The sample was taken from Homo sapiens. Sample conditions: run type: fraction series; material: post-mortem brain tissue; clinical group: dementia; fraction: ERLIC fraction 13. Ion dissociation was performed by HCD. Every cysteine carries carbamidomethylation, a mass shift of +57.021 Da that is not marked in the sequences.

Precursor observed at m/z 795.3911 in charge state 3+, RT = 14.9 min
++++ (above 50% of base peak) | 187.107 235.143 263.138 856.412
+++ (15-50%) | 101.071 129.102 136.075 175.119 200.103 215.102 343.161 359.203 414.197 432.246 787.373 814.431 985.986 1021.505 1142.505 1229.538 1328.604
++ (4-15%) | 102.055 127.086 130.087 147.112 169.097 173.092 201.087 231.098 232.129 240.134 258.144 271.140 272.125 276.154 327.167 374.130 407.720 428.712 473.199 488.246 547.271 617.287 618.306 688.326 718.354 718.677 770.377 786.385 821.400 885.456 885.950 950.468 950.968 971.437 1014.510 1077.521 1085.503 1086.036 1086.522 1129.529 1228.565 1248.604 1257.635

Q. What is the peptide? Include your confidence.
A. {"DVQAAEAEANKKDEAPVADGVEK": "99%"}

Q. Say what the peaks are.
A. 101.071 is immonium Q | 102.055 is immonium E | 129.102 is y1-H2O | 130.087 is y1-NH3 | 147.112 is y1 | 187.107 is a2 | 215.102 is b2 | 258.144 is y2-H2O | 271.140 is internal QAA | 272.125 is internal AAE | 276.154 is y2 | 343.161 is b3 | 407.720 is y8++ | 414.197 is b4 | 432.246 is y4 | 547.271 is y5 | 618.306 is y6 | 814.431 is y8 | 885.456 is y9 | 885.950 is y17++ | 950.468 is y18++ | 950.968 is y18++ 13C | 985.986 is y19++ | 1014.510 is y10 | 1021.505 is y20++ | 1129.529 is y11 | 1257.635 is y12